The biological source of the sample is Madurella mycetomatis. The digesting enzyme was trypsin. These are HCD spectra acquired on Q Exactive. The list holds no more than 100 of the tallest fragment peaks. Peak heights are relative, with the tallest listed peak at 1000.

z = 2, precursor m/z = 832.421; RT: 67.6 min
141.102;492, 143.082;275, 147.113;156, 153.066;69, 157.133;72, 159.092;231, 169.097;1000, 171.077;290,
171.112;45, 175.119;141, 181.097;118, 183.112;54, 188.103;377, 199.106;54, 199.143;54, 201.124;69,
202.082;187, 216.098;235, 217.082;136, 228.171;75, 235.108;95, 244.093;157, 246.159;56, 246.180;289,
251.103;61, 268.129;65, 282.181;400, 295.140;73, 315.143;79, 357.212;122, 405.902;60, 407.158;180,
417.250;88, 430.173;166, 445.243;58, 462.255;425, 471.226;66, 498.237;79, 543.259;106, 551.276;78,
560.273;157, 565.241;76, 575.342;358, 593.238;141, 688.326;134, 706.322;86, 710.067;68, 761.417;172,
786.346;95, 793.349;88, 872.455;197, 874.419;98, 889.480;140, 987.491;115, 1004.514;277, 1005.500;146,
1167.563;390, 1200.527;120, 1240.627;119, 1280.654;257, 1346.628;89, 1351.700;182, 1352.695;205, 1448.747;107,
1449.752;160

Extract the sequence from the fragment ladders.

Precursor (2+) at m/z 832.421: neutral mass 1662.827 Da.

y ladder as read from the C-terminus, with water plus a proton (19.018) as the base:
y1 147.113: +128.095 = K
y2 246.180: +99.067 = V
y4 462.255: +216.075 = maybe D + T, or E + S; order not shown
y5 575.342: +113.087 = L/I
y6 761.417: +186.075 = W
y7 889.480: +128.063 = Q
y8 1004.514: +115.034 = D
y9 1167.563: +163.049 = Y
y10 1280.654: +113.091 = L/I
y11 1351.700: +71.046 = A
y12 1448.747: +97.047 = P
Subtract the last y ion from the whole peptide (MH+): 215.09 = maybe N + T, or Q + S; order not shown

Reading, N- to C-terminus: [215.09]PALYDQWL[216.075]VK (unresolved stretches are given as masses). Each L may be isoleucine.

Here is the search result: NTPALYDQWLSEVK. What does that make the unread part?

Gap 215.09 -> NT (215.091)
Gap 216.075 -> SE (216.075)
Calculated mass 1662.825 Da; observed 1662.827 Da.

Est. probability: 99%
Interpreted peaks: 147.113 -> y1, 246.180 -> y2, 462.255 -> y4, 575.342 -> y5, 761.417 -> y6, 889.480 -> y7, 445.243 -> y7++, 1004.514 -> y8, 1167.563 -> y9, 1280.654 -> y10, 1351.700 -> y11, 1448.747 -> y12, 216.098 -> b2, 228.171 -> y2-H2O, 357.212 -> y3-H2O, 872.455 -> y7-NH3, 987.491 -> y8-NH3, 295.140 -> b3-H2O, 188.103 -> a2, 282.181 -> int(PAL), 407.158 -> int(YDQ), 430.173 -> int(DQW), 543.259 -> int(DQWL), 560.273 -> int(PALYD), 593.238 -> int(YDQW), 688.326 -> int(PALYDQ), 159.092 -> imm. W, 1352.695 -> y11 isotope, 1449.752 -> y12 isotope